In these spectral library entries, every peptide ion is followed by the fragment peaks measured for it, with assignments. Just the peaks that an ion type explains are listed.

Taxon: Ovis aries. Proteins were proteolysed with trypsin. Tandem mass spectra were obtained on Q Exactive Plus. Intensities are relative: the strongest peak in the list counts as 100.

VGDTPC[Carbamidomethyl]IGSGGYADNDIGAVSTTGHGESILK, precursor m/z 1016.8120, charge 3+
1. m/z 217.082 intensité 14 = int(DT)
2. m/z 230.096 intensité 11 = int(PC[Carbamidomethyl]-CO)
3. m/z 258.090 intensité 38 = int(PC[Carbamidomethyl])
4. m/z 260.197 intensité 16 = y2
5. m/z 272.124 intensité 21 = b3
6. m/z 345.104 intensité 9 = int(DND)
7. m/z 355.161 intensité 9 = b4-H2O
8. m/z 371.174 intensité 20 = int(PC[Carbamidomethyl]I)
9. m/z 373.172 intensité 24 = b4
10. m/z 416.141 intensité 12 = int(ADND)
11. m/z 428.196 intensité 8 = int(PC[Carbamidomethyl]IG)
12. m/z 460.311 intensité 11 = y4
13. m/z 565.299 intensité 8 = y11++
14. m/z 612.247 intensité 9 = b6-H2O
15. m/z 630.253 intensité 9 = b6
16. m/z 646.378 intensité 27 = y6
17. m/z 725.330 intensité 14 = b7-H2O
18. m/z 743.339 intensité 17 = b7
19. m/z 783.444 intensité 16 = y7
20. m/z 840.459 intensité 29 = y8
21. m/z 941.502 intensité 24 = y9
22. m/z 1042.554 intensité 29 = y10
23. m/z 1111.578 intensité 11 = y11-H2O
24. m/z 1129.585 intensité 100 = y11
25. m/z 1153.547 intensité 11 = y24++
26. m/z 1164.500 intensité 11 = b12
27. m/z 1228.654 intensité 40 = y12
28. m/z 1235.526 intensité 8 = b13
29. m/z 1299.695 intensité 19 = y13
30. m/z 1356.713 intensité 96 = y14
31. m/z 1469.795 intensité 25 = y15
32. m/z 1579.632 intensité 19 = b16
33. m/z 1698.883 intensité 11 = y17
34. m/z 1813.883 intensité 10 = y18
35. m/z 1884.916 intensité 9 = y19
Confidence in the match: 99%

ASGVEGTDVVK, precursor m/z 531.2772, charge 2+
1. m/z 74.061 intensité 13 = T immonium
2. m/z 84.045 intensité 20 = E-H2O immonium
3. m/z 84.081 intensité 36 = K-NH3 immonium
4. m/z 88.040 intensité 5 = D immonium
5. m/z 102.055 intensité 14 = E immonium
6. m/z 129.102 intensité 100 = y1-H2O
7. m/z 130.086 intensité 13 = y1-NH3
8. m/z 131.081 intensité 30 = a2
9. m/z 141.066 intensité 15 = b2-H2O
10. m/z 147.113 intensité 25 = y1
11. m/z 159.076 intensité 22 = b2
12. m/z 198.087 intensité 44 = b3-H2O
13. m/z 216.098 intensité 14 = b3
14. m/z 226.118 intensité 11 = int(SGV-H2O)
15. m/z 244.129 intensité 8 = int(SGV)
16. m/z 246.181 intensité 20 = y2
17. m/z 274.103 intensité 7 = int(GTD)
18. m/z 287.171 intensité 22 = a4
19. m/z 315.167 intensité 6 = b4
20. m/z 345.249 intensité 11 = y3
21. m/z 373.171 intensité 13 = int(SGVE)
22. m/z 403.145 intensité 11 = int(EGTD)
23. m/z 460.277 intensité 5 = y4
24. m/z 561.324 intensité 4 = y5
25. m/z 618.345 intensité 36 = y6
26. m/z 729.377 intensité 14 = y7-H2O
27. m/z 747.387 intensité 40 = y7
28. m/z 903.477 intensité 10 = y9
Confidence in the match: 99%

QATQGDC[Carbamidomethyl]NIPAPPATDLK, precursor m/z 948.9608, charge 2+
1. m/z 147.113 intensité 6 = y1
2. m/z 169.097 intensité 2 = int(PA)
3. m/z 172.108 intensité 4 = a2
4. m/z 183.076 intensité 2 = b2-NH3
5. m/z 200.103 intensité 6 = b2
6. m/z 212.103 intensité 2 = int(TQ-H2O)
7. m/z 230.113 intensité 4 = int(TQ)
8. m/z 260.197 intensité 6 = y2
9. m/z 266.149 intensité 3 = int(PAP)
10. m/z 275.080 intensité 3 = int(C[Carbamidomethyl]N)
11. m/z 283.140 intensité 6 = b3-H2O
12. m/z 284.124 intensité 3 = b3-NH3
13. m/z 301.114 intensité 2 = int(QGD)
14. m/z 301.150 intensité 5 = b3
15. m/z 375.223 intensité 3 = y3
16. m/z 388.164 intensité 3 = int(C[Carbamidomethyl]NI)
17. m/z 412.183 intensité 3 = b4-NH3
18. m/z 447.127 intensité 3 = int(GDC[Carbamidomethyl]N)
19. m/z 469.203 intensité 4 = b5-NH3
20. m/z 476.271 intensité 6 = y4
21. m/z 482.224 intensité 14 = int(PPATD)
22. m/z 583.245 intensité 5 = b6-H2O
23. m/z 584.231 intensité 6 = b6-NH3
24. m/z 595.307 intensité 5 = int(PPATDL)
25. m/z 601.256 intensité 3 = b6
26. m/z 644.361 intensité 14 = y6
27. m/z 723.404 intensité 13 = y7-H2O
28. m/z 741.413 intensité 100 = y7
29. m/z 812.454 intensité 5 = y8
30. m/z 857.316 intensité 4 = b8-H2O
31. m/z 891.496 intensité 5 = y9-H2O
32. m/z 909.503 intensité 56 = y9
33. m/z 970.403 intensité 5 = b9-H2O
34. m/z 971.392 intensité 9 = b9-NH3
35. m/z 1022.587 intensité 3 = y10
36. m/z 1138.492 intensité 4 = b11-H2O
Confidence in the match: 99%

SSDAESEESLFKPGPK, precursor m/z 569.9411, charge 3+
1. m/z 120.081 intensité 8 = F immonium
2. m/z 129.102 intensité 16 = y1-H2O
3. m/z 147.076 intensité 39 = a2
4. m/z 147.113 intensité 4 = y1
5. m/z 155.081 intensité 4 = int(PG)
6. m/z 157.061 intensité 22 = b2-H2O
7. m/z 159.076 intensité 18 = int(DA-CO)
8. m/z 173.092 intensité 7 = int(AE-CO)
9. m/z 173.128 intensité 6 = int(SL-CO)
10. m/z 175.071 intensité 24 = b2
11. m/z 187.071 intensité 18 = int(DA)
12. m/z 189.087 intensité 11 = int(ES-CO)
13. m/z 199.071 intensité 12 = int(ES-H2O)
14. m/z 201.087 intensité 11 = int(AE)
15. m/z 201.123 intensité 4 = int(SL)
16. m/z 203.066 intensité 8 = int(SD)
17. m/z 217.082 intensité 20 = int(ES)
18. m/z 226.155 intensité 4 = y2-H2O
19. m/z 241.082 intensité 5 = int(EE-H2O)
20. m/z 244.166 intensité 13 = y2
21. m/z 259.092 intensité 5 = int(EE)
22. m/z 270.108 intensité 4 = int(AES-H2O)
23. m/z 272.088 intensité 21 = b3-H2O
24. m/z 274.103 intensité 5 = int(SDA)
25. m/z 276.171 intensité 8 = int(FK)
26. m/z 288.119 intensité 4 = int(AES)
27. m/z 290.098 intensité 17 = b3
28. m/z 301.187 intensité 12 = y3
29. m/z 316.114 intensité 10 = int(DAE)
30. m/z 328.114 intensité 12 = int(ESE-H2O)
31. m/z 346.124 intensité 12 = int(ESE)
32. m/z 380.229 intensité 5 = y4-H2O
33. m/z 398.240 intensité 100 = y4
34. m/z 403.145 intensité 5 = int(SDAE)
35. m/z 433.156 intensité 3 = int(SEES)
36. m/z 437.265 intensité 4 = y8++
37. m/z 492.779 intensité 4 = y9-H2O++
38. m/z 501.785 intensité 4 = y9++
39. m/z 526.335 intensité 24 = y5
40. m/z 557.300 intensité 4 = y10-H2O++
41. m/z 609.821 intensité 13 = y11++
42. m/z 665.336 intensité 6 = y12-H2O++
43. m/z 673.403 intensité 40 = y6
44. m/z 709.863 intensité 4 = y13++
45. m/z 786.486 intensité 18 = y7
46. m/z 873.519 intensité 36 = y8
47. m/z 984.550 intensité 5 = y9-H2O
48. m/z 1002.561 intensité 21 = y9
49. m/z 1131.604 intensité 8 = y10
50. m/z 1218.637 intensité 13 = y11
Confidence in the match: 99%